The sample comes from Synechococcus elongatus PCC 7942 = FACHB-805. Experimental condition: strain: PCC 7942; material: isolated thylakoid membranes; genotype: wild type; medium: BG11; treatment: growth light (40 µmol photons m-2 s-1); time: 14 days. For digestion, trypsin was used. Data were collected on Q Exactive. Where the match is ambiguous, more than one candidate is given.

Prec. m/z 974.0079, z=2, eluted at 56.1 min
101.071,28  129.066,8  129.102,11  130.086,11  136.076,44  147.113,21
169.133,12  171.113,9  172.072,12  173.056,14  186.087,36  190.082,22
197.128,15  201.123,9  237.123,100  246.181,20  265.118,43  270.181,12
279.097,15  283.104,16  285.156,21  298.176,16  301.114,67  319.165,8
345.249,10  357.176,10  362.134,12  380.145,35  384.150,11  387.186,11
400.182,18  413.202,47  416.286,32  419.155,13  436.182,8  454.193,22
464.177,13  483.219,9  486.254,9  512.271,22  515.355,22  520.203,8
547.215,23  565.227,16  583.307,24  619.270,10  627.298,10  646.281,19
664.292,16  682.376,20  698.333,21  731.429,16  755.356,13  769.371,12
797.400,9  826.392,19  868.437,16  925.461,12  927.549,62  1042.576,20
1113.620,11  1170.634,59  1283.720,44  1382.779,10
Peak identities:
* 101.071 = immonium Q
* 129.066 = int GA
* 129.102 = y1-H2O
* 130.086 = y1-NH3
* 136.076 = immonium Y
* 147.113 = y1
* 169.133 = int PV-CO
* 171.113 = int LG
* 173.056 = int DG
* 186.087 = int GQ
* 197.128 = int PV
* 201.123 = int VT
* 237.123 = a2
* 246.181 = y2
* 265.118 = b2
* 270.181 = int VLG
* 279.097 = int YD
* 285.156 = int GQV
* 298.176 = int PVT
* 301.114 = int DGQ
* 345.249 = y3
* 357.176 = int LGAD
* 362.134 = b3-H2O
* 380.145 = b3
* 387.186 = int TDVA
* 400.182 = int DGQV
* 413.202 = int DPVT
* 416.286 = y4
* 419.155 = b4-H2O
* 464.177 = int YDGQ
* 512.271 = int PVTDV
* 515.355 = y5
* 547.215 = b5-H2O
* 565.227 = b5
* 583.307 = int PVTDVA
* 646.281 = b6-H2O
* 664.292 = b6
* 731.429 = y7
* 927.549 = y9
* 1042.576 = y10
* 1113.620 = y11
* 1170.634 = y12
* 1283.720 = y13
* 1382.779 = y14
Potential peptides:
  TYDGQVLGADPVTDVAVVK (0.99)
PTMs: none | Calculated monoisotopic mass: 1945.9997 Da | Precursor error: +0.8 ppm | Explained intensity: 80% | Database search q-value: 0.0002 | Source protein: PDZ/DHR/GLGF (Synpcc7942_1101, Q31P88)